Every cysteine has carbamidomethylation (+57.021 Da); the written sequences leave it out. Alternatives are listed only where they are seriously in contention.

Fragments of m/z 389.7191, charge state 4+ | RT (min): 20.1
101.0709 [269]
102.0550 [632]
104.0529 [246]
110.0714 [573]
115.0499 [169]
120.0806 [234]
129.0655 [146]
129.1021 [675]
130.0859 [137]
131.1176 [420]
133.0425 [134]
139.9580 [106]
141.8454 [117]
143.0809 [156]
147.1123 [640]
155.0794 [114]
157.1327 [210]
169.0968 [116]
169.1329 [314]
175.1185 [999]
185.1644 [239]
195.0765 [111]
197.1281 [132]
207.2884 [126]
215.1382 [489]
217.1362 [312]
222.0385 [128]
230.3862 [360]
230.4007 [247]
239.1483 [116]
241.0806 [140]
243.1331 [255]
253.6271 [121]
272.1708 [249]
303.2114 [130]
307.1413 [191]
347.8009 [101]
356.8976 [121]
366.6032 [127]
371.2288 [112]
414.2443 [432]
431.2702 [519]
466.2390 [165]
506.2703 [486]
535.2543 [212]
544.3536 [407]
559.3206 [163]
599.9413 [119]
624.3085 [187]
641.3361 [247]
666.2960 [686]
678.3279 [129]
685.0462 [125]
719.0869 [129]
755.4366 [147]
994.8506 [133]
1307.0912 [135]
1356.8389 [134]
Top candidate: LEELRNQELQKR
Probability correct: 90%
Runners-up: -
Modified residues: none | Molecular formula: C65H114N22O22 | Precursor mass error: -0.3 ppm | Protein match: Paraspeckle component 1 (PSPC1, Q8WXF1) | Stretches of unproven order: L1-E2, E3-E8
Labelled peaks: 175.1185 -> y1; 303.2114 -> y2; 431.2702 -> y3; 544.3536 -> y4; 243.1331 -> b2; 414.2443 -> y3-NH3; 215.1382 -> a2; 101.0709 -> Imm-Q; 102.0550 -> Imm-E

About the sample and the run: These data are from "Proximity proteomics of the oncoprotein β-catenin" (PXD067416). The biological material was derived from Homo sapiens. The sample: strain: HEK293T; material: cells, streptavidin pull-down of biotinylated proteins; treatment: biotin; dose: 500 µM biotin; time: 3 h biotin labelling; medium: DMEM with 10% fetal bovine serum. Protein cleavage by trypsin. Fragmentation by HCD; spectra measured on LTQ Orbitrap Velos.